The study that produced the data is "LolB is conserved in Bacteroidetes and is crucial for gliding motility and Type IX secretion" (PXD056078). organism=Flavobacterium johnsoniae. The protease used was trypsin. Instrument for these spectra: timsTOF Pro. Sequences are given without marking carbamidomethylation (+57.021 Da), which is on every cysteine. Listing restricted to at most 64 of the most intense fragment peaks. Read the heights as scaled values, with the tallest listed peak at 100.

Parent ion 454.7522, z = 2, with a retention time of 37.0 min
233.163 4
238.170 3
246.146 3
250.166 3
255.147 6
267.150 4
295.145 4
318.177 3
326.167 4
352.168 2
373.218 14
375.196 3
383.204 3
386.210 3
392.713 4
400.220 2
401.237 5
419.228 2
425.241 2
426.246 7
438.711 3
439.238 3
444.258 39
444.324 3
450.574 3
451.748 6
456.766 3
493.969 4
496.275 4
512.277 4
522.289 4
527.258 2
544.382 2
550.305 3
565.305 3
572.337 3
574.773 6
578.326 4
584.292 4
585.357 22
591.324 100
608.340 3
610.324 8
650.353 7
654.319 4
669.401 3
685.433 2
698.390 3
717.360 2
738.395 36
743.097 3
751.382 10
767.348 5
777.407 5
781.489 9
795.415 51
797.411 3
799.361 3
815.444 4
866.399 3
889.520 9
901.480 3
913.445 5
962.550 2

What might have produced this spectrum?
  LGFFATPR (almost certain, 99%)

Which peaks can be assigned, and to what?
255.147  y2-NH3
267.150  int FF-CO
295.145  int FF
318.177  b3
352.168  int GFF
373.218  y3
426.246  y4-H2O
444.258  y4
591.324  y5
738.395  y6
777.407  y7-H2O
795.415  y7

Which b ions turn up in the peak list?
b3.

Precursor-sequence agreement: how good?
theoretical_mz=454.7531; error=-1.9 ppm.

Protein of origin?
Outer membrane receptor for ferrienterochelin and colicins (SAMN05444388_101491, A0A1M5GNE7), residues 388 to 395; the same sequence is also encoded elsewhere (other genes: 1).

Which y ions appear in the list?
y3, y4, y5, y6 and y7.